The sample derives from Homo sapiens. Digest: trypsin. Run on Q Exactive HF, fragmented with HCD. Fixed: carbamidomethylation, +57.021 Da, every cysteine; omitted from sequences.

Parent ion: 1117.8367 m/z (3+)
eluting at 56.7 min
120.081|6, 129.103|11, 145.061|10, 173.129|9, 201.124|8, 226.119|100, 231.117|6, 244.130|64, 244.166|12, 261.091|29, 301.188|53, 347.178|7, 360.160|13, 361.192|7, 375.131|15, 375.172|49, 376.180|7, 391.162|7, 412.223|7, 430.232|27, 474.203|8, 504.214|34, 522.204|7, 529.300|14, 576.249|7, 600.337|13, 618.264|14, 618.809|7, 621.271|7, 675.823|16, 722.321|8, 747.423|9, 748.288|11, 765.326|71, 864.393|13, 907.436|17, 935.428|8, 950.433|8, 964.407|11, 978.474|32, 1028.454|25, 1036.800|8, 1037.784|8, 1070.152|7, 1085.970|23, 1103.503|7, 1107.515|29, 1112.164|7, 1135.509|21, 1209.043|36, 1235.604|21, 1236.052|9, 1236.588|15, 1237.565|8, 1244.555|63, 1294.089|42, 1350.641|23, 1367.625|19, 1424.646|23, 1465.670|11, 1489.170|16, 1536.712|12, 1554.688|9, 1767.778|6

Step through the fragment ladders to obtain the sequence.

A precursor at m/z 1117.8367 with charge 3+ means a neutral mass of 3350.488 Da.

y fragments, read from the C-terminus, starting with one water and one proton (19.018):
y2 244.166: +225.148 = a gap, perhaps K + P
y3 301.188: +57.022 = G
y4 430.232: +129.044 = E
y5 529.300: +99.068 = V
y6 600.337: +71.037 = A
y8 907.436: +307.099 = a gap, perhaps C(+57.02) + F
y9 978.474: +71.038 = A
y10 1107.515: +129.041 = E
y11 1235.604: +128.089 = K
y12 1350.641: +115.037 = D
y13 1465.670: +115.029 = D
y14 1536.712: +71.042 = A
y16 1767.778: +231.066 = a gap, perhaps A + C(+57.02)
The gap from the last y ion to the whole peptide (MH+) is 1583.72, which corresponds to a gap, not read here

Series: b; read from: N-terminus; start: a proton (1.007):
b(n) 145.061: +144.054 = a gap, perhaps G + S
b(n) 244.130: +99.069 = V
b(n) 375.172: +131.042 = M
b(n) 504.214: +129.042 = E
b(n) 618.264: +114.050 = N
b(n) 765.326: +147.062 = F
b(n) 864.393: +99.067 = V
b(n) 935.428: +71.035 = A

b 935.428 plus y 1767.778 differs from the neutral mass plus two protons by 649.30 = a gap, not read here

Sequence with mass gaps: (144.054 Da)VMENFVA(649.30 Da)(231.066 Da)ADDKEA(307.099 Da)AVEG(225.148 Da).

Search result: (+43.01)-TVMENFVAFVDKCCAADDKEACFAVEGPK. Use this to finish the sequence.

(+43.01)-T weighs 144.053, for the gap of 144.054.
FVDKC(+57.02) weighs 649.289, for the gap of 649.30.
C(+57.02)A weighs 231.068, for the gap of 231.066.
C(+57.02)F weighs 307.099, for the gap of 307.099.
PK weighs 225.148, for the gap of 225.148.
Its calculated mass is 3350.472 Da, and the precursor gives 3350.488.

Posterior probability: 0.90
Ions assigned: 120.081 = Imm-F, 129.103 = y1-H2O, 145.061 = b1, 226.119 = b2-H2O, 231.117 = VM internal, 244.130 = b2, 244.166 = y2, 261.091 = ME internal, 301.188 = y3, 347.178 = a3, 360.160 = VME internal, 361.192 = NFV internal, 375.131 = MEN internal, 375.172 = b3, 391.162 = ENF internal, 412.223 = y4-H2O, 430.232 = y4, 474.203 = VMEN internal, 504.214 = b4, 522.204 = MENF internal, 529.300 = y5, 600.337 = y6, 618.264 = b5, 675.823 = y12++, 765.326 = b6, 864.393 = b7, 907.436 = y8, 935.428 = b8, 964.407 = y17++, 978.474 = y9, 1028.454 = y18++, 1036.800 = y27+++, 1085.970 = y19++, 1107.515 = y10, 1112.164 = precursor-NH3+++, 1135.509 = y20++, 1209.043 = y21++, 1235.604 = y11, 1236.052 = y22-NH3++, 1244.555 = y22++, 1294.089 = y23++, 1350.641 = y12, 1367.625 = y24++, 1424.646 = y25++, 1465.670 = y13, 1489.170 = y26++, 1536.712 = y14, 1767.778 = y16